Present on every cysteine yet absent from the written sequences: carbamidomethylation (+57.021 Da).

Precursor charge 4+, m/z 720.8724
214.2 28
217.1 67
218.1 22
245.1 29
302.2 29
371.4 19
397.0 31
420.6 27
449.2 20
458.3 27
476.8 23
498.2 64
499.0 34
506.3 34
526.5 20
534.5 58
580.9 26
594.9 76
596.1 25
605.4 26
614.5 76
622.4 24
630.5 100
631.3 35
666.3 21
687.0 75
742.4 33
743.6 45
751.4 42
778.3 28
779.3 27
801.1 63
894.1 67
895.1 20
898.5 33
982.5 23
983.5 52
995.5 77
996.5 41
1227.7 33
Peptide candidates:
- RAYDVHPLVHALLDEGVPFEEFQAK	99%
Modifications: none
Precursor error: -0.0 ppm
Matched intensity: 60%
Bond coverage: 16 of 24
Source protein: Propionyl-CoA carboxylase beta chain (MSMEG_4329, A0R0B6)
Taxon: Mycolicibacterium smegmatis
Fragment annotation: 420.6 b7++, 458.3 b12+++, 476.8 b8++, 498.2 y8++, 506.3 b4, 526.5 b9++, 534.5 b14+++, 594.9 b10++, 605.4 b5, 622.4 y5, 630.5 b11++, 687.0 b12++, 742.4 b6, 743.6 b13++, 751.4 y6, 801.1 b14++, 894.1 b16++, 898.5 y7, 995.5 y8, 996.5 y8 13C

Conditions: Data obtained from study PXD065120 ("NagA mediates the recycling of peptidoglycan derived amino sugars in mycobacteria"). The sample is from Mycolicibacterium smegmatis. Conditions of this sample: material: whole cells; medium: Middlebrook 7H9; time: mid-exponential phase (OD600 0.8); genotype: nagA deletion mutant. Digestion enzyme: trypsin. Data acquired on Orbitrap Fusion. Fragment tolerance: 0.5 m/z.